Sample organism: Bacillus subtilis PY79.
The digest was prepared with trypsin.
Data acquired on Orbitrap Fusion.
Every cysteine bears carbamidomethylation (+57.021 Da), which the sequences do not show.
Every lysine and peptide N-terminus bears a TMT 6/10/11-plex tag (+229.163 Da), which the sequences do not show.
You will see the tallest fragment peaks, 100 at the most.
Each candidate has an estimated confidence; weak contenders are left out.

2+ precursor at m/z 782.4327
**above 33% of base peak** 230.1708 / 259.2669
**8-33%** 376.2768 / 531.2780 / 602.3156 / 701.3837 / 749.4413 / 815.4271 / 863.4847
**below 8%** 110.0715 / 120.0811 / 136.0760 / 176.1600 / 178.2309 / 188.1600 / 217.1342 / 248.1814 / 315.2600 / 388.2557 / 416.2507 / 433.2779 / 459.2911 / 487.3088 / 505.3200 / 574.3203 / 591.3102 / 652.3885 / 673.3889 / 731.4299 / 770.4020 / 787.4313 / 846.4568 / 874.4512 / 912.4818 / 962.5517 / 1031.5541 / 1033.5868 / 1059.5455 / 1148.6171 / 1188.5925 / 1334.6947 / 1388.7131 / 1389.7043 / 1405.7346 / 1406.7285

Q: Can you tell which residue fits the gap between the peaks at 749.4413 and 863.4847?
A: The spacing of 114.0434 matches asparagine (N), whose residue mass is 114.0429.

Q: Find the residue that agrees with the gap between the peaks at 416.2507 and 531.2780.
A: A difference of 115.0273 is observed; it matches aspartate (D), residue mass 115.0269.

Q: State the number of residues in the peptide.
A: Residues: 9.

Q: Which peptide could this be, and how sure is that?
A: WDAVNPFEK [99%]

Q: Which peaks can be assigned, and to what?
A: 376.28 is y1; 505.32 is y2; 652.39 is y3; 749.44 is y4; 863.48 is y5; 962.55 is y6; 1033.59 is y7; 1148.62 is y8; 416.25 is b1; 531.28 is b2; 602.32 is b3; 701.38 is b4; 815.43 is b5; 912.48 is b6; 1059.55 is b7; 1188.59 is b8; 487.31 is y2-H2O; 731.43 is y4-H2O; 846.46 is y5-NH3; 388.26 is a1; 574.32 is a3; 673.39 is a4; 787.43 is a5; 1031.55 is a7; 120.08 is F immonium; 230.17 is cleaved tag